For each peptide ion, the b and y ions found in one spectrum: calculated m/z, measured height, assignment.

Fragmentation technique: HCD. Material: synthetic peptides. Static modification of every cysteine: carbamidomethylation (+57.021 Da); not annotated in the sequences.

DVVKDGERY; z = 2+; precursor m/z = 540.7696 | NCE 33
```
182.081 [3%] <y1>,
215.103 [63%] <b2>,
314.171 [6%] <b3>,
338.182 [7%] <y2>,
384.188 [38%] <y6^2>,
433.722 [47%] <y7^2>,
442.266 [1%] <b4>,
450.233 [5%] <b8^2>,
467.225 [2%] <y3>,
483.256 [10%] <y8^2>,
524.246 [56%] <y4>,
557.293 [5%] <b5>,
639.273 [97%] <y5>,
743.357 [1%] <b7>,
767.368 [100%] <y6>,
866.437 [55%] <y7>
```

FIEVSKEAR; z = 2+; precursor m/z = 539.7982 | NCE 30
```
175.119 [5%] <y1>,
246.156 [16%] <y2>,
261.160 [33%] <b2>,
295.666 [2%] <y5^2>,
345.201 [4%] <y6^2>,
375.199 [5%] <y3>,
390.202 [22%] <b3>,
409.722 [29%] <y7^2>,
466.264 [19%] <y8^2>,
489.271 [3%] <b4>,
503.294 [8%] <y4>,
576.303 [1%] <b5>,
590.326 [43%] <y5>,
689.394 [38%] <y6>,
818.437 [100%] <y7>,
833.440 [4%] <b7>,
931.521 [5%] <y8>
```

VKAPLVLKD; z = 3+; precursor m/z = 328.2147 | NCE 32
```
134.045 [2%] <y1>,
188.116 [1%] <y3^2>,
198.634 [1%] <b4^2>,
228.171 [21%] <b2>,
237.650 [2%] <y4^2>,
262.140 [100%] <y2>,
299.208 [23%] <b3>,
342.718 [2%] <y6^2>,
375.224 [41%] <y3>,
396.261 [9%] <b4>,
474.292 [15%] <y4>,
509.345 [9%] <b5>,
587.376 [3%] <y5>,
684.429 [2%] <y6>
```

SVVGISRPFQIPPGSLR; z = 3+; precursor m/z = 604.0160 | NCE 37
```
175.119 [16%] <y1>,
187.108 [40%] <b2>,
265.158 [6%] <y5^2>,
286.176 [3%] <b3>,
288.203 [2%] <y2>,
313.685 [15%] <y6^2>,
343.198 [3%] <b4>,
432.257 [3%] <y4>,
529.309 [27%] <y5>,
626.362 [61%] <y6>,
634.367 [4%] <y11^2>,
677.883 [26%] <y12^2>,
699.415 [2%] <b7>,
734.425 [12%] <y13^2>,
739.446 [6%] <y7>,
762.936 [95%] <y14^2>,
812.470 [100%] <y15^2>,
867.505 [2%] <y8>,
1014.573 [2%] <y9>,
1071.595 [10%] <b10>,
1111.626 [19%] <y10>
```

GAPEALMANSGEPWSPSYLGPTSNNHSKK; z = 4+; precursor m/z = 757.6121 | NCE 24
```
129.066 [2%] <b2>,
226.119 [3%] <b3>,
355.161 [2%] <b4>,
426.198 [5%] <b5>,
506.762 [3%] <y9^2>,
510.595 [5%] <y14^3>,
535.273 [3%] <y10^2>,
539.282 [17%] <b6>,
539.606 [3%] <y15^3>,
633.983 [91%] <y17^3>,
670.323 [12%] <b7>,
673.347 [2%] <y12^2>,
716.863 [4%] <y13^2>,
741.360 [5%] <b8>,
765.389 [37%] <y14^2>,
786.708 [1%] <y22^3>,
808.905 [31%] <y15^2>,
830.389 [15%] <y23^3>,
855.403 [2%] <b9>,
868.083 [3%] <y24^3>,
901.945 [10%] <y16^2>,
950.471 [100%] <y17^2>,
967.128 [4%] <y27^3>,
999.456 [3%] <b11>,
1012.517 [3%] <y9>,
1014.992 [4%] <y18^2>,
1043.503 [8%] <y19^2>,
1069.538 [7%] <y10>,
1087.019 [4%] <y20^2>,
1128.499 [8%] <b12>,
1245.079 [2%] <y23^2>
```

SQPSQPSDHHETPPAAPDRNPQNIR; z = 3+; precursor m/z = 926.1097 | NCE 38
```
175.119 [53%] <y1>,
216.098 [76%] <b2>,
288.203 [8%] <y2>,
313.151 [32%] <b3>,
449.254 [32%] <y7^2>,
555.294 [16%] <y9^2>,
627.357 [32%] <y5>,
723.384 [81%] <y13^2>,
741.400 [17%] <y6>,
773.908 [43%] <y14^2>,
838.429 [47%] <y15^2>,
897.501 [27%] <y7>,
906.959 [55%] <y16^2>,
975.488 [100%] <y17^2>,
1033.002 [12%] <y18^2>,
1076.518 [9%] <y19^2>,
1125.044 [55%] <y20^2>,
1281.116 [17%] <y23^2>
```

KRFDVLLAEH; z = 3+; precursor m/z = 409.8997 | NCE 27
```
156.077 [100%] <y1>,
235.124 [11%] <y4^2>,
274.153 [21%] <b4^2>,
285.119 [11%] <y2>,
291.666 [4%] <y5^2>,
323.687 [10%] <b5^2>,
356.156 [40%] <y3>,
380.229 [13%] <b6^2>,
436.771 [4%] <b7^2>,
469.241 [63%] <y4>,
472.290 [3%] <b8^2>,
547.299 [26%] <b4>,
550.298 [4%] <y9^2>,
582.325 [18%] <y5>,
646.367 [21%] <b5>,
681.393 [4%] <y6>,
759.451 [15%] <b6>
```

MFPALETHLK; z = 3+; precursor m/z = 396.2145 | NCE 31
```
147.113 [29%] <y1>,
199.132 [1%] <y3^2>,
249.655 [7%] <y4^2>,
260.197 [27%] <y2>,
279.116 [25%] <b2>,
314.177 [1%] <y5^2>,
370.719 [10%] <y6^2>,
397.256 [31%] <y3>,
406.237 [6%] <y7^2>,
454.764 [69%] <y8^2>,
464.223 [2%] <b8^2>,
498.303 [36%] <y4>,
528.298 [1%] <y9^2>,
627.346 [51%] <y5>,
740.430 [83%] <y6>,
811.467 [100%] <y7>,
908.520 [5%] <y8>
```

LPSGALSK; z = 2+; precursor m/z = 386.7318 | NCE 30
```
147.113 [8%] <y1>,
211.144 [8%] <b2>,
234.145 [8%] <y2>,
281.663 [1%] <y6^2>,
298.176 [1%] <b3>,
330.190 [100%] <y7^2>,
347.229 [4%] <y3>,
355.198 [1%] <b4>,
418.266 [1%] <y4>,
426.235 [6%] <b5>,
475.287 [11%] <y5>,
562.320 [46%] <y6>,
659.372 [38%] <y7>
```

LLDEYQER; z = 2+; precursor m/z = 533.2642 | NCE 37
```
175.119 [24%] <y1>,
227.175 [11%] <b2>,
298.145 [1%] <y4^2>,
304.162 [6%] <y2>,
342.202 [4%] <b3>,
432.220 [9%] <y3>,
471.245 [1%] <b4>,
595.283 [32%] <y4>,
724.326 [42%] <y5>,
839.353 [100%] <y6>,
952.437 [23%] <y7>
```

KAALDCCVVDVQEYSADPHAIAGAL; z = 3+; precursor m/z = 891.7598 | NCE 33
```
132.102 [43%] <y1>,
200.139 [8%] <b2>,
203.139 [17%] <y2>,
260.160 [6%] <y3>,
271.176 [7%] <b3>,
330.163 [8%] <b6^2>,
331.198 [9%] <y4>,
384.261 [20%] <b4>,
410.178 [8%] <b7^2>,
459.712 [15%] <b8^2>,
499.287 [24%] <b5>,
509.246 [16%] <b9^2>,
566.760 [35%] <b10^2>,
652.378 [8%] <y7>,
659.318 [17%] <b6>,
744.845 [8%] <b13^2>,
749.430 [100%] <y8>,
819.349 [32%] <b7>,
864.457 [13%] <y9>,
918.417 [58%] <b8>,
1017.486 [31%] <b9>,
1022.527 [18%] <y11>,
1115.499 [11%] <b20^2>,
1132.513 [64%] <b10>,
1185.590 [14%] <y12>,
1231.581 [32%] <b11>
```

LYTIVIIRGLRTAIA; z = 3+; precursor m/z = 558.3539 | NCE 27
```
277.155 [10%] <b2>,
378.202 [2%] <b3>,
485.811 [1%] <y9^2>,
515.326 [1%] <b9^2>,
542.353 [3%] <y10^2>,
591.888 [15%] <y11^2>,
648.430 [14%] <y12^2>,
698.954 [100%] <y13^2>,
701.430 [1%] <y7>,
703.439 [1%] <b6>,
780.485 [21%] <y14^2>,
792.503 [1%] <b14^2>
```

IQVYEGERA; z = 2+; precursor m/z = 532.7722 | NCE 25
```
242.150 [100%] <b2>,
246.156 [2%] <y2>,
281.135 [1%] <y5^2>,
341.218 [24%] <b3>,
362.667 [2%] <y6^2>,
375.199 [1%] <y3>,
412.201 [2%] <y7^2>,
432.220 [14%] <y4>,
476.230 [12%] <y8^2>,
488.248 [2%] <b8^2>,
504.282 [2%] <b4>,
561.263 [13%] <y5>,
633.324 [1%] <b5>,
690.346 [1%] <b6>,
724.326 [43%] <y6>,
819.388 [1%] <b7>,
823.394 [83%] <y7>,
951.453 [5%] <y8>
```